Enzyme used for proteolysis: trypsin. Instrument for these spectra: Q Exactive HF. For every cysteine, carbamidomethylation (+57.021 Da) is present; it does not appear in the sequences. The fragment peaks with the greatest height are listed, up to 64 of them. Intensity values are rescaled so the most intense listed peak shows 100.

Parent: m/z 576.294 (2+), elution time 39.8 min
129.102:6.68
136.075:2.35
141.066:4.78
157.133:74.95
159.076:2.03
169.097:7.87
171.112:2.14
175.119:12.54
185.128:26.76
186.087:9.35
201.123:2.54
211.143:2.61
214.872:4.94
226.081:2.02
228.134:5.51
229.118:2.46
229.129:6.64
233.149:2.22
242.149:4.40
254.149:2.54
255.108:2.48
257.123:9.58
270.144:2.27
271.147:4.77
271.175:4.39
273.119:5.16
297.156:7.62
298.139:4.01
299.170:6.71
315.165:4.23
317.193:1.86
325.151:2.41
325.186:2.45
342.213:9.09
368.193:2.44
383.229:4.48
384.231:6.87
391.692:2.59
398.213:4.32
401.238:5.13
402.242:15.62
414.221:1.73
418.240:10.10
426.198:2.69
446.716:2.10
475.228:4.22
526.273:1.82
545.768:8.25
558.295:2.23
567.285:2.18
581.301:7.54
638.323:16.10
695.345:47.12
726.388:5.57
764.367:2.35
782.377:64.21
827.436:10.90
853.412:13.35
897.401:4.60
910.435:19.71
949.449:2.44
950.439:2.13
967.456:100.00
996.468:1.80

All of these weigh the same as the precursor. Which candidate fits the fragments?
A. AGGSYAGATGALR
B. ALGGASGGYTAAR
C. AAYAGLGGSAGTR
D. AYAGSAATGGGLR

(B)
Tally of matched b and y ions: 3 for A, 14 for B, 1 for C and 2 for D.

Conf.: confident
Ion assignments:
Imm-Y	136.075
internal-AS-H2O	141.066
a2+	157.133
internal-AS	159.076
internal-LG	171.112
y1+	175.119
b2+	185.128
internal-GGA	186.087
internal-LGG	228.134
y2-NH3+	229.129
b3+	242.149
a4+	271.175
internal-GGAS	273.119
b4+	299.170
y3+	317.193
y8++	391.692
y4+	418.240
y10-H2O++	446.716
y11-H2O++	475.228
parent-H2O++	567.285
y5+	581.301
y6+	638.323
y7+	695.345
y8-H2O+	764.367
y8+	782.377
y9+	853.412
y10+	910.435
y11-H2O+	949.449
y11+	967.456